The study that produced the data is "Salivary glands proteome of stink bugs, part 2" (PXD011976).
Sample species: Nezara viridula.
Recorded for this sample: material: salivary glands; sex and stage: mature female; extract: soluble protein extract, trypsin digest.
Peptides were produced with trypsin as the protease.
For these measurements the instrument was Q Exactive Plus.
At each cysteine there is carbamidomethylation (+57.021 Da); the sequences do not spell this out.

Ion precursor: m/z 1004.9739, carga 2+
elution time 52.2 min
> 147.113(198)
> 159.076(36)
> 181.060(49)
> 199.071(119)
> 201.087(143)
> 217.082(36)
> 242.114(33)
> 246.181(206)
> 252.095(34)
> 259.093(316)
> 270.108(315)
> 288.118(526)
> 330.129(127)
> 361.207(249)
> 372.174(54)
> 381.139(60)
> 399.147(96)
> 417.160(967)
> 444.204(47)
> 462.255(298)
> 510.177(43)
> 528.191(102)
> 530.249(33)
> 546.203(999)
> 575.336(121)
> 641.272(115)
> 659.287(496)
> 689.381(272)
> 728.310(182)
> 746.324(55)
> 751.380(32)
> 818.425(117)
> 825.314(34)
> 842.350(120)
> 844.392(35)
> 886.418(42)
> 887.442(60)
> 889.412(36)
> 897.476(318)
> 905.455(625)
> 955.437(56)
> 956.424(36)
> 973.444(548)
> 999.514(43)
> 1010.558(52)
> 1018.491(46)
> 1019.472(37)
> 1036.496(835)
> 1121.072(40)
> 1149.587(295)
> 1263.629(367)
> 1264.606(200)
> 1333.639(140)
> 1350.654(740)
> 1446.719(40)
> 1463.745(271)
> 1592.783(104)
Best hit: (ac)-SSAEELSNIMSENLTDVK (secure, 99%)
Modified residues: acetylation on the N-terminus | Calculated monoisotopic mass: 2007.9307 Da | Share of listed intensity explained: 90% | Bonds covered: 16 of 17 | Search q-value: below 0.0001 | Source protein: Minor histocompatibility antigen H13 (NEZAVI_LOCUS3979, A0A9P0EB66) | Residues: 2-19 | Species: Nezara viridula
Interpreted peaks:
| m/z | ion |
|---|---|
| 147.113 | y(1)+ +K |
| 246.181 | y(2)+ +V |
| 361.207 | y(3)+ +D |
| 462.255 | y(4)+ +T |
| 575.336 | y(5)+ +L |
| 689.381 | y(6)+ +N |
| 818.425 | y(7)+ +E |
| 905.455 | y(8)+ +S |
| 1036.496 | y(9)+ +M |
| 1149.587 | y(10)+ +I |
| 1263.629 | y(11)+ +N |
| 1350.654 | y(12)+ +S |
| 1463.745 | y(13)+ +L |
| 1592.783 | y(14)+ +E |
| 217.082 | b(2)+ +(ac)-SS |
| 288.118 | b(3)+ +A |
| 417.160 | b(4)+ +E |
| 546.203 | b(5)+ +E |
| 659.287 | b(6)+ +L |
| 746.324 | b(7)+ +S |
| 973.444 | b(9)+ +NI |
| 887.442 | y(8)-H2O+ |
| 1018.491 | y(9)-H2O+ |
| 1019.472 | y(9)-NH3+ |
| 1333.639 | y(12)-NH3+ |
| 1446.719 | y(13)-NH3+ |
| 199.071 | b(2)-H2O+ |
| 270.108 | b(3)-H2O+ |
| 399.147 | b(4)-H2O+ |
| 528.191 | b(5)-H2O+ |
| 641.272 | b(6)-H2O+ |
| 728.310 | b(7)-H2O+ |
| 842.350 | b(8)-H2O+ |
| 955.437 | b(9)-H2O+ |
| 956.424 | b(9)-NH3+ |
| 159.076 | internal-SA |
| 201.087 | internal-AE |
| 259.093 | internal-EE |
| 330.129 | internal-AEE |
| 372.174 | internal-EEL |